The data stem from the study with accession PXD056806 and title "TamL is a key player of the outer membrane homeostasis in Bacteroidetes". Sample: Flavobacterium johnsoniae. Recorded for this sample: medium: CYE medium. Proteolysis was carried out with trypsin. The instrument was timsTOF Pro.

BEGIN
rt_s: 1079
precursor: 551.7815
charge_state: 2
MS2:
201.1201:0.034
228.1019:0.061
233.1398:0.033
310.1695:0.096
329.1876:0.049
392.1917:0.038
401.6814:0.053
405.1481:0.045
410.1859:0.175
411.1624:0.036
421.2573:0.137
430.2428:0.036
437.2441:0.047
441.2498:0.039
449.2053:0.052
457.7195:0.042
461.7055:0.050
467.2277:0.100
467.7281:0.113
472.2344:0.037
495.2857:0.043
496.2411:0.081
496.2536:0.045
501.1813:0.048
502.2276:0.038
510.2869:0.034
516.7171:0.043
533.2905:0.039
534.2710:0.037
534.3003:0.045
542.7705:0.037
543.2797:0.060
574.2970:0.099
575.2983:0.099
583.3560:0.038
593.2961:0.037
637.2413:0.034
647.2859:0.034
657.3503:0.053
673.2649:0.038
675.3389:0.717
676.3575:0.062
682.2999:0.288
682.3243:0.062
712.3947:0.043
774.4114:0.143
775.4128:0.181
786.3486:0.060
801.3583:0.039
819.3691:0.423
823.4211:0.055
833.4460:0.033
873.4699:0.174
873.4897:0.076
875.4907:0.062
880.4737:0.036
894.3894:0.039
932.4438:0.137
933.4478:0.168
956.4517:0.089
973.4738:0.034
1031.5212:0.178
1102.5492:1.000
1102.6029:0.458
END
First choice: AVIHEGSFDK [0.99]
Modified residues: none; Molecular formula: C49H75N13O16; Matched intensity: 40%; Cleavages seen: 6 of 9; Precursor neutral mass: 1101.548 Da; Peptide ends: one end was not made by the enzyme
Ions assigned: y4 (496.2411), y6 +EG (682.2999), y7 +H (819.3691), y7^2+ (410.1859), y8 +I (932.4438), y9 +V (1031.5212), b4 (421.2573), b9 (956.4517), y7-H2O (801.3583), y8-H2O^2+ (457.7195), b8-H2O (823.4211), prec-H2O^2+ (542.7705), prec (1102.5492), HEGS internal (411.1624)